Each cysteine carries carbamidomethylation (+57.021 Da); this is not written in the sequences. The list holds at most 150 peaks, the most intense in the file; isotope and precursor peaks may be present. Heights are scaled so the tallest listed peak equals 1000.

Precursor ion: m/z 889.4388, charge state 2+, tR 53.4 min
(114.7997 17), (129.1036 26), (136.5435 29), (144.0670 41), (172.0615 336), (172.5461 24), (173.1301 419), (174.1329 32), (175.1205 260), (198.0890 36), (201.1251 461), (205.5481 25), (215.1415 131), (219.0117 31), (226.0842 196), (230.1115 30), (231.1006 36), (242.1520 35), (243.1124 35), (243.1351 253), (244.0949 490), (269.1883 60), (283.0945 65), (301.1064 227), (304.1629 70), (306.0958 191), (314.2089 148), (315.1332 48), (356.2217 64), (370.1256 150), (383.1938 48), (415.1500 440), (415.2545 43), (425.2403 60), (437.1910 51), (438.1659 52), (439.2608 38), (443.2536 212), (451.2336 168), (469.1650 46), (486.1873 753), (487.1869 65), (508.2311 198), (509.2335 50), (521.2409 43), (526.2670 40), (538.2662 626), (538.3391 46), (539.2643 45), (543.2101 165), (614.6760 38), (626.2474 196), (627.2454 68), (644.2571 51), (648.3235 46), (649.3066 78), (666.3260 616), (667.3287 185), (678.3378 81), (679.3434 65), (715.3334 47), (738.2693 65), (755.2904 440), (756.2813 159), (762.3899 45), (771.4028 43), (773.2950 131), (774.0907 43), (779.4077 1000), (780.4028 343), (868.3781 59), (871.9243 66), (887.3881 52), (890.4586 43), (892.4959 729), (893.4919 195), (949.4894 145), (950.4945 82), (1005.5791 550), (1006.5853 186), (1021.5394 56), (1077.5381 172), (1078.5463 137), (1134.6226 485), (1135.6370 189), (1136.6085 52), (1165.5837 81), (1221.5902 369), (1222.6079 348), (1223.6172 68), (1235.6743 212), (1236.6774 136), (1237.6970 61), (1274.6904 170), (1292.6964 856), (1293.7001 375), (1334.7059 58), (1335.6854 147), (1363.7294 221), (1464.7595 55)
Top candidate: (ac)-EENAGTELLLQSFER 99%
Formula: C76H120N20O29 | Calculated mass: 1776.8530 Da | Mass error: +5.6 ppm | Intensity explained: 68% | Protein: Protein-lysine N-methyltransferase EEF2KMT (EEF2KMT, Q96G04) | Position in protein: 4-18 | Organism: Homo sapiens | Neutral mass: 1776.863 Da | Order taken from the database: none
Fragment assignments:
175.1205	y1+
304.1629	y2+
451.2336	y3+
538.2662	y4+
666.3260	y5+
779.4077	y6+
892.4959	y7+
1005.5791	y8+
1134.6226	y9+
1235.6743	y10+
1292.6964	y11+
1363.7294	y12+
172.0615	b1+
301.1064	b2+
415.1500	b3+
486.1873	b4+
543.2101	b5+
644.2571	b6+
773.2950	b7+
521.2409	y4-NH3+
649.3066	y5-NH3+
762.3899	y6-NH3+
1274.6904	y11-H2O+
283.0945	b2-H2O+
469.1650	b4-NH3+
626.2474	b6-H2O+
755.2904	b7-H2O+
756.2813	b7-NH3+
868.3781	b8-H2O+
144.0670	a1+
215.1415	internal EL-CO
226.0842	internal EN-H2O
231.1006	internal TE
242.1520	internal LQ
243.1124	internal NAG
243.1351	internal EL
244.0949	internal EN
315.1332	internal ENA
356.2217	internal ELL
487.1869	b4+ M+1
539.2643	y4+ M+1
627.2454	b6-H2O+ M+1
667.3287	y5+ M+1
893.4919	y7+ M+1
1006.5853	y8+ M+1
1236.6774	y10+ M+1
1293.7001	y11+ M+1

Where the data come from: The material is from Homo sapiens. Tandem mass spectra were obtained by HCD.